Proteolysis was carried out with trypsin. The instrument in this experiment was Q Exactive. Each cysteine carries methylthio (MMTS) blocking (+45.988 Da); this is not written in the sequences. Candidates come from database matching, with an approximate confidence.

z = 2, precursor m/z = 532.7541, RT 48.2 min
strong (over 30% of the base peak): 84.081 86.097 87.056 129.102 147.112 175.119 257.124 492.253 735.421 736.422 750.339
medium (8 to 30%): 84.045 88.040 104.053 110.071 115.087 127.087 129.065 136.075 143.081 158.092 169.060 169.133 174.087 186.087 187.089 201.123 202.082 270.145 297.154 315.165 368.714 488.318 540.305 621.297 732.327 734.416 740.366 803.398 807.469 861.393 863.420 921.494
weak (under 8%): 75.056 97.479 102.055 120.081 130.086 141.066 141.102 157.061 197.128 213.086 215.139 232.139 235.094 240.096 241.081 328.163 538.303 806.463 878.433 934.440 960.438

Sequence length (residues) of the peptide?
The peptide has 9 residues.

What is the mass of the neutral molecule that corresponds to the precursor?
Taking the proton mass 1.00728 off the m/z and then multiplying by 2 gives 1063.494 Da.

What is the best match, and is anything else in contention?
NSLEEGPYR [very strong]

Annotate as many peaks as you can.
y1 = 175.12 | y4 = 492.25 | y5 = 621.30 | y6 = 750.34 | y7 = 863.42 | b2 = 202.08 | b3 = 315.17 | y1-NH3 = 158.09 | y6-H2O = 732.33 | b3-H2O = 297.15 | a1 = 87.06 | a2 = 174.09 | imm E-H2O = 84.05 | imm L/I = 86.10 | imm E = 102.06 | imm Y = 136.08

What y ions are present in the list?
y1, y4, y5, y6 and y7.

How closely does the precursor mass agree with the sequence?
We calculate m/z 532.7540, so the error is +0.2 ppm.

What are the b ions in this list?
b2 and b3.

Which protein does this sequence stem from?
tRNA (34-2'-O)-methyltransferase regulator RTT10 (RTT10, Q08924), residues 547 to 555.